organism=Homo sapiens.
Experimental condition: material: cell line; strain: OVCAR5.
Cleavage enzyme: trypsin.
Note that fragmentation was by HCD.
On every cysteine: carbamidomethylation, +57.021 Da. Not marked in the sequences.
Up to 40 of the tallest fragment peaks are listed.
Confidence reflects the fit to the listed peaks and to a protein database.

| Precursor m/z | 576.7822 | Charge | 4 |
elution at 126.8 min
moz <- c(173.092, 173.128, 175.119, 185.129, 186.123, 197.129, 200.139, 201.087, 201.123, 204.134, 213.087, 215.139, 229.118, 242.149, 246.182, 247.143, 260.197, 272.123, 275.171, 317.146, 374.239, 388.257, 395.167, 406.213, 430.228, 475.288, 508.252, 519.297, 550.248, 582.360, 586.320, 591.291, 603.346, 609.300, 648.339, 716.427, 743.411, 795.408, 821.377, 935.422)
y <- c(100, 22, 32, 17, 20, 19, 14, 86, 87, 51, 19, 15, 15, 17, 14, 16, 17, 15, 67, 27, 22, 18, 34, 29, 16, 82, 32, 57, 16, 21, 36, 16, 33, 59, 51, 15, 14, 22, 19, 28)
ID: AEAESM[Oxidation]YQIKYEELQSLAGK (high)
Calculated mass: 2303.0991 Da
Mass error: +0.2 ppm
Intensity explained: 43%
From protein: Keratin, type II cytoskeletal 8 (KRT8, P05787)
Position in protein: 276-295
Taxon: Homo sapiens
Observed mass: 2303.100 Da
Residues whose order the peaks leave open: A1-E2, E4-E13, G19-K20
Interpreted peaks: a(2) (173.092); y(2)-H2O (186.123); b(2) (201.087); y(2) (204.134); internal LAG (242.149); b(3) (272.123); y(3) (275.171); y(4) (388.257); y(5) (475.288); internal KYEE (550.248); y(6)-NH3 (586.320); y(6) (603.346); y(7) (716.427)